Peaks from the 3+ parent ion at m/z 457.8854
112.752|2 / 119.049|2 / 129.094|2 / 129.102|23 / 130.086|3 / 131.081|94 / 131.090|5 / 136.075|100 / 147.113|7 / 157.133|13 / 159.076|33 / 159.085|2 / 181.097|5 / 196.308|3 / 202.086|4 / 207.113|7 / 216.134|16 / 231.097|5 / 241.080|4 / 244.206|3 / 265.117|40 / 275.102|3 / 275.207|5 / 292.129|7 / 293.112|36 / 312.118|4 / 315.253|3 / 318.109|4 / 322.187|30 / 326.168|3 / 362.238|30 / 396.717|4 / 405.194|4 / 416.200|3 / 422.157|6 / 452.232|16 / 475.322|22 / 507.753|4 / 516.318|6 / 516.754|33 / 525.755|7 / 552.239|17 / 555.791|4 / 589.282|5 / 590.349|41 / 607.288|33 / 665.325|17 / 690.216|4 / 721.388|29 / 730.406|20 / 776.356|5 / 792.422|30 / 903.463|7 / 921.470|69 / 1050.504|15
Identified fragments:
| m/z | ion |
|---|---|
| 147.113 | y(1)+ |
| 275.207 | y(2)+ |
| 362.238 | y(3)+ |
| 475.322 | y(4)+ |
| 590.349 | y(5)+ |
| 721.388 | y(6)+ |
| 792.422 | y(7)+ |
| 396.717 | y(7)++ |
| 921.470 | y(8)+ |
| 1050.504 | y(9)+ |
| 525.755 | y(9)++ |
| 607.288 | y(10)++ |
| 405.194 | y(10)+++ |
| 159.076 | b(2)+ |
| 129.102 | y(1)-H2O+ |
| 130.086 | y(1)-NH3+ |
| 903.463 | y(8)-H2O+ |
| 452.232 | y(8)-H2O++ |
| 516.754 | y(9)-H2O++ |
| 131.081 | a(2)+ |
| 216.134 | SK internal |
| 265.117 | YQ[Deamidated]-CO internal |
| 293.112 | YQ[Deamidated] internal |
| 318.109 | AMD internal |
| 136.075 | immonium Y |
Candidate sequences:
* SAYQ[Deamidated]EAMDISKK (high)
Chemical formula: C58H94N14O22S
From protein: 14-3-3 protein sigma (SFN, P31947)
Location: 149-160
Species: Homo sapiens
Observed mass: 1370.634 Da
Stretches of unproven order: S1-A2

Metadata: Sample from Homo sapiens. The peptides come from proteins digested with trypsin. Fragmentation technique: HCD.